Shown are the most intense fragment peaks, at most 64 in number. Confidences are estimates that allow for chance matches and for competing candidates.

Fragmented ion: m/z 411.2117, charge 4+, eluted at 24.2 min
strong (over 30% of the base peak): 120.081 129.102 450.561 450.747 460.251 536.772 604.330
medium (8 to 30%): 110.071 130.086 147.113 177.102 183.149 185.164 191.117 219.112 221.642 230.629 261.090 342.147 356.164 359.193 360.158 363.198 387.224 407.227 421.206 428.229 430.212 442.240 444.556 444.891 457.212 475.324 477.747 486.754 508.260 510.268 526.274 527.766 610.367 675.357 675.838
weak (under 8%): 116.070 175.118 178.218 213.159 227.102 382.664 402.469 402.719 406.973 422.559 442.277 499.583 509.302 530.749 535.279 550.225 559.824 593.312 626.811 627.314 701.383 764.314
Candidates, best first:
  EMVPLGDSNSHSLKK: confident
Modified residues: none; Elemental formula: C69H116N20O24S; Theoretical neutral mass: 1640.8192 Da; Intensity explained: 38%; Bonds covered: 9 of 14; Residues whose order the peaks leave open: E1-M2, N9-H11, S12-K14
Peaks accounted for: 110.071 immonium H, 129.102 y1-H2O, 130.086 y1-NH3, 147.113 y1, 261.090 b2, 342.147 b3-H2O, 360.158 b3, 407.227 y7 2+, 428.229 y12 3+, 450.747 y8 2+, 457.212 b4, 475.324 y4, 508.260 y9 2+, 527.766 y10-H2O 2+, 536.772 y10 2+, 593.312 y11 2+, 627.314 b6

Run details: Sample conditions: run type: standard. Fragmentation technique: HCD. These are synthetic peptides, not a digest.